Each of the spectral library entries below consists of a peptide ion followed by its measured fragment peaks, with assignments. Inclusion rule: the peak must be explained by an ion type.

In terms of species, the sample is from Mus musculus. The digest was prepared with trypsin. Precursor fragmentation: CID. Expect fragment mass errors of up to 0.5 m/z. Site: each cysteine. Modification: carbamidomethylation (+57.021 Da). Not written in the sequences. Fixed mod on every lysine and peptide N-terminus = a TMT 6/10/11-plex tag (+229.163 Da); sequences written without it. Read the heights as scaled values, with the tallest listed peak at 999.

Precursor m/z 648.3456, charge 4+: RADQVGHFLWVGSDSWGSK
peak 376.23 I=167 = y1
peak 463.31 I=217 = y2
peak 513.81 I=121 = b11 3+
peak 520.25 I=610 = y3
peak 521.25 I=96 = y3 M+1
peak 600.09 I=208 = b14 3+
peak 627.34 I=94 = b9 2+
peak 629.03 I=424 = b15 3+
peak 691.05 I=999 = b16 3+
peak 706.41 I=130 = y4
peak 710.14 I=685 = b17 3+
peak 711.40 I=46 = b10-H2O 2+
peak 720.36 I=50 = b10 2+
peak 739.04 I=461 = b18 3+
peak 769.92 I=68 = b11 2+
peak 793.35 I=50 = y5
peak 899.48 I=83 = b14 2+
peak 934.05 I=106 = b15-H2O 2+
peak 942.85 I=162 = b15 2+
How sure: 0.99

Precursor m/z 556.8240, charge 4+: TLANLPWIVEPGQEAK
peak 315.22 I=81 = b4 2+
peak 371.73 I=311 = b5 2+
peak 376.17 I=369 = y1
peak 429.77 I=361 = y6 2+
peak 447.20 I=297 = y2
peak 448.20 I=70 = y2 M+1
peak 494.11 I=73 = y7 2+
peak 513.21 I=699 = b7 2+
peak 543.98 I=327 = y8 2+
peak 569.94 I=344 = b8 2+
peak 576.16 I=219 = y3
peak 600.34 I=146 = y9 2+
peak 619.81 I=150 = b9 2+
peak 629.24 I=204 = b4
peak 683.71 I=167 = b10 2+
peak 693.76 I=74 = y10 2+
peak 742.15 I=999 = y11 2+
How sure: 0.99

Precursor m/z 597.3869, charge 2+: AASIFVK
peak 376.20 I=562 = y1
peak 459.20 I=391 = b3
peak 475.27 I=302 = y2
peak 572.27 I=461 = b4
peak 588.35 I=999 = precursor-H2O 2+
peak 622.25 I=635 = y3
peak 691.37 I=164 = a5
peak 719.28 I=203 = b5
peak 735.34 I=458 = y4
peak 818.33 I=491 = b6
How sure: 0.90